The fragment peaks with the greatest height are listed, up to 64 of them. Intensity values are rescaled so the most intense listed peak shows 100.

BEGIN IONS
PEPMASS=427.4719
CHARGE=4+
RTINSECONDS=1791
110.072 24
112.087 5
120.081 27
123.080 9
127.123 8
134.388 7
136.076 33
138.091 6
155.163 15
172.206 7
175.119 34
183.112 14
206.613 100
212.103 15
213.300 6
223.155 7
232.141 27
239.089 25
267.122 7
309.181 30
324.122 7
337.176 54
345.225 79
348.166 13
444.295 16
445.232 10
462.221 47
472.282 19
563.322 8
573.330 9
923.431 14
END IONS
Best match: HIGHYSIDPNEVIGR
Certainty: 99%
Modifications: none
Theoretical neutral mass: 1705.8536 Da
Share of listed intensity explained: 49%
Cleavages seen: 8 of 14
Neutral mass: 1705.858 Da
Matched peaks: 175.119 y1; 232.141 y2; 345.225 y3; 444.295 y4; 573.330 y5; 445.232 b4; 348.166 b6^2; 923.431 b8; 462.221 b8^2; 223.155 a2; 212.103 PN internal; 110.072 H immonium; 112.087 R-17 immonium; 136.076 Y immonium

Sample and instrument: The biological source of the sample is Pyrococcus furiosus. Recorded for this sample: strain: HisOnly; material: His-tag affinity eluate from cell lysate; genotype: plasmid expressing 6xHis-tag only; treatment: pulldown bait: His-tag only (control); time: 12 hours growth; medium: half-strength SME with yeast extract, peptone, pyruvate; setting: 95 °C, anaerobic. The peptides come from proteins digested with trypsin. The instrument in this experiment was Q Exactive HF.